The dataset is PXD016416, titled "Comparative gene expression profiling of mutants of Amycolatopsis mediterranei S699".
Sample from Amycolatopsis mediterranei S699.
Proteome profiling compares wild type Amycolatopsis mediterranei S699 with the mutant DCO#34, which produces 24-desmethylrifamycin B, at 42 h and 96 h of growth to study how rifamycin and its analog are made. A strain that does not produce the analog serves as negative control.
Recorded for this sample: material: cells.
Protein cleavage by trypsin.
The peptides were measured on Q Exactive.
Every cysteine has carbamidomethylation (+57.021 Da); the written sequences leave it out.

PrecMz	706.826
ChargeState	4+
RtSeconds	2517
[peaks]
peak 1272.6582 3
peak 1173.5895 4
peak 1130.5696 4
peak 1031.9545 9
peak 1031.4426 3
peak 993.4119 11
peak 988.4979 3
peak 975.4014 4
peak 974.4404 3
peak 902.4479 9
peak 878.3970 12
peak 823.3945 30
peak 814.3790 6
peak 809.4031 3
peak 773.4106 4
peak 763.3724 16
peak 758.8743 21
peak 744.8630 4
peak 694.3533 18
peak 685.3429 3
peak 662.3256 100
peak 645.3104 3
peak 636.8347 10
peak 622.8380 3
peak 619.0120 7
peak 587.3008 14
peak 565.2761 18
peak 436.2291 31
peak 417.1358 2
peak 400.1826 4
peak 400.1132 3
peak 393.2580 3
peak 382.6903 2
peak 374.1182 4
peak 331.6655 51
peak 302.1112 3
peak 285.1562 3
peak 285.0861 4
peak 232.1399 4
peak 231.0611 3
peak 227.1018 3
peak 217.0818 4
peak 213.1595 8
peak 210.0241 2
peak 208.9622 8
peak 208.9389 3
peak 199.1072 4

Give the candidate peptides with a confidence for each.
VLAHTLTHDGQVDEEWDDTPEGFGR
Confidence: very strong, 99%
Could also be: none

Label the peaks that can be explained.
- 232.14: y2
- 436.23: y4
- 565.28: y5
- 662.33: y6
- 331.67: y6(2+)
- 763.37: y7
- 878.40: y8
- 993.41: y9
- 213.16: b2
- 1173.59: b11
- 587.30: b11(2+)
- 1272.66: b12
- 636.83: b12(2+)
- 694.35: b13(2+)
- 758.87: b14(2+)
- 823.39: b15(2+)
- 1031.44: b18(2+)
- 645.31: y6-NH3
- 975.40: y9-H2O
- 685.34: b13-H2O(2+)
- 814.38: b15-H2O(2+)
- 199.11: TP internal
- 217.08: DT internal
- 227.10: PE internal
- 231.06: DD internal
- 285.16: GQV internal
- 302.11: WD internal
- 374.12: DEE internal
- 400.18: DGQV internal

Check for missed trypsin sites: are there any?
Zero.

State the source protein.
Transcription termination/antitermination protein NusA (nusA, A0A9R0P2C2), residues 57 to 81.

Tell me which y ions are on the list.
y2, y4, y5, y6, y7, y8 and y9.